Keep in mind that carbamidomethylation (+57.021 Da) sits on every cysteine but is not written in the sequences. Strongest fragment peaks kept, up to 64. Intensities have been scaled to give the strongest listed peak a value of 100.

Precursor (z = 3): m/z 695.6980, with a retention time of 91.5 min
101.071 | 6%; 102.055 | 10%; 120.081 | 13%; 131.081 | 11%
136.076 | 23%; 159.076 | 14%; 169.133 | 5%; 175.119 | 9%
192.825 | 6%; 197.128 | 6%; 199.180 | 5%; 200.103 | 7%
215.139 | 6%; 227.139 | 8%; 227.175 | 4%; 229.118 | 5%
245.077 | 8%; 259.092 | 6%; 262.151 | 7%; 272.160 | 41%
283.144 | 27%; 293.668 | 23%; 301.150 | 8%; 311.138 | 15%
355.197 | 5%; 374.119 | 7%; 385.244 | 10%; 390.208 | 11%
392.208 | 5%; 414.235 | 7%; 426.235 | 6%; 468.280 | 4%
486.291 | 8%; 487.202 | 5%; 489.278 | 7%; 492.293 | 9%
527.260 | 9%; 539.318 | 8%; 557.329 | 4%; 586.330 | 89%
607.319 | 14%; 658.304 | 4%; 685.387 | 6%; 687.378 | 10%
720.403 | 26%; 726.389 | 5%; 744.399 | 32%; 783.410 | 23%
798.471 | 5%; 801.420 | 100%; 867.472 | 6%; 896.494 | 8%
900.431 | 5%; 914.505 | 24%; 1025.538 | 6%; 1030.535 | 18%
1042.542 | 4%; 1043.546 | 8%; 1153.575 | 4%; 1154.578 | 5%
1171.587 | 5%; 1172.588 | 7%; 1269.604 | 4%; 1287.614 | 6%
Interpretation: SAILTAQLDEELGGTPVQSR (very high, 99%)
Elemental formula: C88H149N25O33
Matched intensity: 77%
Bond coverage: 18 of 19
Species: Homo sapiens
Order not shown by the fragments: S1-A2
Explained peaks: 175.12 y1, 262.15 y2, 390.21 y3, 489.28 y4, 586.33 y5, 293.67 y5^2+, 687.38 y6, 744.40 y7, 801.42 y8, 914.51 y9, 1043.55 y10, 1172.59 y11, 1287.61 y12, 159.08 b2, 272.16 b3, 385.24 b4, 486.29 b5, 557.33 b6, 685.39 b7, 798.47 b8, 1042.54 b10, 1171.59 b11, 726.39 y7-H2O, 783.41 y8-H2O, 392.21 y8-H2O^2+, 896.49 y9-H2O, 1025.54 y10-H2O, 1269.60 y12-H2O, 468.28 b5-H2O, 539.32 b6-H2O, 1153.58 b11-H2O, 131.08 a2, 169.13 int(PV-CO), 197.13 int(PV), 199.18 int(IL-CO), 200.10 int(AQ), 215.14 int(LT), 227.18 int(IL), 229.12 int(LD), 245.08 int(DE), 259.09 int(EE), 301.15 int(TAQ), 355.20 int(GTPV), 374.12 int(DEE), 414.24 int(LTAQ), 426.24 int(TPVQ), 487.20 int(LDEE), 101.07 immonium Q, 102.06 immonium E, 1154.58 b11-H2O M+1

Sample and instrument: Biological source: Homo sapiens. Development of a rapid single-run LC-MS workflow (plasma proteome profiling) to quantify hundreds of plasma proteomes, including from finger-prick blood, with 20 min gradients. Runs include reproducibility replicates, repeated sampling of individuals over days and times of day, serum from individuals over time, dilution and contamination tests, and pre-fractionated plasma for a deep reference proteome. Conditions of this sample: extract: depleted plasma, basic reversed-phase peptide fraction; fraction: 7. The spectra were recorded with HCD fragmentation.